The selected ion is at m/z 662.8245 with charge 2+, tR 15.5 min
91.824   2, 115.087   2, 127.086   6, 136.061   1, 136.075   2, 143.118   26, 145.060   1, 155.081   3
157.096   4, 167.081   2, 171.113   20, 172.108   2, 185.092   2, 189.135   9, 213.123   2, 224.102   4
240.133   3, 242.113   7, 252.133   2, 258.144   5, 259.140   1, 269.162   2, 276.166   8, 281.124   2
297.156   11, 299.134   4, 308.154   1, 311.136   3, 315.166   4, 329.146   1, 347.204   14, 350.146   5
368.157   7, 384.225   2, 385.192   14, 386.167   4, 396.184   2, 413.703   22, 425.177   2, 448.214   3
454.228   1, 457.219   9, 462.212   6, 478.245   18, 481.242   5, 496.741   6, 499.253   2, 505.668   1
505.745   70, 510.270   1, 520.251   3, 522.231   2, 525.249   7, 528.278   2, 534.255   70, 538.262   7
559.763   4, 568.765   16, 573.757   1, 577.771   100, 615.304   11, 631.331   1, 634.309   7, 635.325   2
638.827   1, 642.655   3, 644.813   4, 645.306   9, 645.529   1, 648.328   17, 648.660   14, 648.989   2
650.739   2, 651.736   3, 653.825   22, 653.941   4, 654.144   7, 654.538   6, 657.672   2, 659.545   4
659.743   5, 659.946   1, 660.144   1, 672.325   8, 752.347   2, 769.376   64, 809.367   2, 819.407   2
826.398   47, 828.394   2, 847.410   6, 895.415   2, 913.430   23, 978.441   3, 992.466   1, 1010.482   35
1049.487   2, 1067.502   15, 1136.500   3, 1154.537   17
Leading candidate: GLSGPSGPGHMASR[Methyl] (prob. 99%)
Calculated mass: 1323.6354 Da
Mass error: -0.7 ppm
Matched intensity: 83%
Backbone bonds with an ion: 13 of 13
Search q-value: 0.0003
Protein match: Scaffold attachment factor B2 (SAFB2, Q14151)
Position in protein: 884-897
Order not shown by the fragments: none
Assigned peaks: 189.135: y1, 276.166: y2, 347.204: y3, 478.245: y4, 615.304: y5, 672.325: y6, 769.376: y7, 385.192: y7^2, 826.398: y8, 413.703: y8^2, 913.430: y9, 457.219: y9^2, 1010.482: y10, 505.745: y10^2, 1067.502: y11, 534.255: y11^2, 1154.537: y12, 577.771: y12^2, 634.309: y13^2, 171.113: b2, 258.144: b3, 315.166: b4, 499.253: b6, 847.410: b10, 978.441: b11, 1049.487: b12, 525.249: b12^2, 568.765: b13^2, 172.108: y1-17, 259.140: y2-17, 752.347: y7-17, 809.367: y8-17, 895.415: y9-18, 448.214: y9-18^2, 992.466: y10-18, 496.741: y10-18^2, 240.133: b3-18, 297.156: b4-18, 481.242: b6-18, 538.262: b7-18, 143.118: a2, 819.407: a10, 653.825: precursor-18^2, 127.086: int GP-28, 145.060: int SG, 155.081: int GP, 157.096: int PS-28, 167.081: int PS-18, 185.092: int PS, 224.102: int SGP-18, 242.113: int SGP, 299.134: int GPSG, 329.146: int SGPS

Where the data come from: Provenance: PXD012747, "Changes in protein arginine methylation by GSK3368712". The sample originates from Homo sapiens. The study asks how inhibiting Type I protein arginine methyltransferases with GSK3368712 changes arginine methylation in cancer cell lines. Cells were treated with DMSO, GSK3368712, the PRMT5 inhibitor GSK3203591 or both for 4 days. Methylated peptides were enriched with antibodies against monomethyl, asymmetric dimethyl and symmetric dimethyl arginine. The enzyme used for digestion was trypsin. The experiment used HCD for fragmentation.